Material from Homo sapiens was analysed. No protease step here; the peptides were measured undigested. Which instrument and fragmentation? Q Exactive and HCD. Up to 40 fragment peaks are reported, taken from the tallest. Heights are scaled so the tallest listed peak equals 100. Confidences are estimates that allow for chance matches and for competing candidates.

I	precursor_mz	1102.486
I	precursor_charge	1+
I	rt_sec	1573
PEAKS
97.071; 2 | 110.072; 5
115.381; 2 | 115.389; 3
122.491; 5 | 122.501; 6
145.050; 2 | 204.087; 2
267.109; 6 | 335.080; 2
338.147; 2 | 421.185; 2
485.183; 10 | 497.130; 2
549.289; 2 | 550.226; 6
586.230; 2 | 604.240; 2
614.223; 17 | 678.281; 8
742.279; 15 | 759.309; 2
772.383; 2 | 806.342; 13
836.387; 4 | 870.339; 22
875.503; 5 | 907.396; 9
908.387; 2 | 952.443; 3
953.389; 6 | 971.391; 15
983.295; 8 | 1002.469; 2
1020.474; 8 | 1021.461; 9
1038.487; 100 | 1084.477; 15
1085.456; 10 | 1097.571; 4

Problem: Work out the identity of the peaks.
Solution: y7 836.387, b2 267.109, b3 338.147, b4 485.183, b5 614.223, b6 742.279, b7 870.339, b8 971.391, y7-CH4SO 772.383, b4-CH4SO 421.185, b5-CH4SO 550.226, b6-CH4SO 678.281, b7-CH4SO 806.342, b8-CH4SO 907.396, b8-H2O 953.389, a5 586.230, parent-CH4SO 1038.487, parent-H2O 1084.477, parent-NH3 1085.456, H immonium 110.072

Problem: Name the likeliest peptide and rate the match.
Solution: {"HEAM[Oxidation]EQQTI": 0.99}

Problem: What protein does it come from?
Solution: DNA helicase MCM9 (MCM9, Q9NXL9), residues 428 to 436 (shared; other genes: 2).